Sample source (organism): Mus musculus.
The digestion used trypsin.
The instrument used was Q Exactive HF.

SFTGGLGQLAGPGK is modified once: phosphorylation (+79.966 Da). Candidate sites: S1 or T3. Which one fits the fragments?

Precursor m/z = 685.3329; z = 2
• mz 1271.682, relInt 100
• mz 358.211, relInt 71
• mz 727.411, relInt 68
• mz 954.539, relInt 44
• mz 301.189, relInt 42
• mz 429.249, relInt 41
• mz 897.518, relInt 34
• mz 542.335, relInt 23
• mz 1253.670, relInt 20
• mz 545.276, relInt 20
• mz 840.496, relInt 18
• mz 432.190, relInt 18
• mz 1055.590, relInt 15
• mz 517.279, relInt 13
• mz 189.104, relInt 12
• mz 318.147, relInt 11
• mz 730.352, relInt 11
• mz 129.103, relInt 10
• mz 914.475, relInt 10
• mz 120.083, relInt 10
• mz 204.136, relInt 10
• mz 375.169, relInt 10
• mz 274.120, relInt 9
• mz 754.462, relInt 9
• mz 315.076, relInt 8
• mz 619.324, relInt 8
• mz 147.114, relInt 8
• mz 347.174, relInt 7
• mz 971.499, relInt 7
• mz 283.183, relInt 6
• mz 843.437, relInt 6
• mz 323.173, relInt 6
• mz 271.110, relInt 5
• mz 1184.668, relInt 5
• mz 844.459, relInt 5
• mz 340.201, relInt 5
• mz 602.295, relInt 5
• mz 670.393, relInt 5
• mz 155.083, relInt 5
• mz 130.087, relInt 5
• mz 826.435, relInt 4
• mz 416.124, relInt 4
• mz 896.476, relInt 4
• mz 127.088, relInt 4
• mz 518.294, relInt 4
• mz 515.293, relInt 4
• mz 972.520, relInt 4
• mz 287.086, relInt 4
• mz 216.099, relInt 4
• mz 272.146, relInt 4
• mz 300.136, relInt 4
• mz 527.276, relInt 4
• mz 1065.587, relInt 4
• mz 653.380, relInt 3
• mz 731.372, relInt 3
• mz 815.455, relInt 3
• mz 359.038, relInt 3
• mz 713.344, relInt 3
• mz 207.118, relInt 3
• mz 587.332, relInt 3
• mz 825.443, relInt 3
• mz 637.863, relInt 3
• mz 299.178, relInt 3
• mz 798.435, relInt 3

Looking at b2 at 315.076 and y12 at 1055.590, the match is with S1, not with T3. The modification is placed on S1, which gives S(+79.97)FTGGLGQLAGPGK.

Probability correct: 99%
Annotated peaks: 120.083: F immonium | 127.088: internal GP-CO | 129.103: y1-H2O | 130.087: y1-NH3 | 147.114: y1 | 155.083: internal GP | 204.136: y2 | 216.099: internal TGG | 301.189: y3 | 315.076: b2 | 318.147: b3-H3PO4 | 340.201: y4-H2O | 358.211: y4 | 375.169: b4-H3PO4 | 416.124: b3 | 429.249: y5 | 432.190: b5-H3PO4 | 542.335: y6 | 545.276: b6-H3PO4 | 602.295: b7-H3PO4 | 670.393: y7 | 727.411: y8 | 730.352: b8-H3PO4 | 840.496: y9 | 843.437: b9-H3PO4 | 897.518: y10 | 914.475: b10-H3PO4 | 954.539: y11 | 971.499: b11-H3PO4 | 1055.590: y12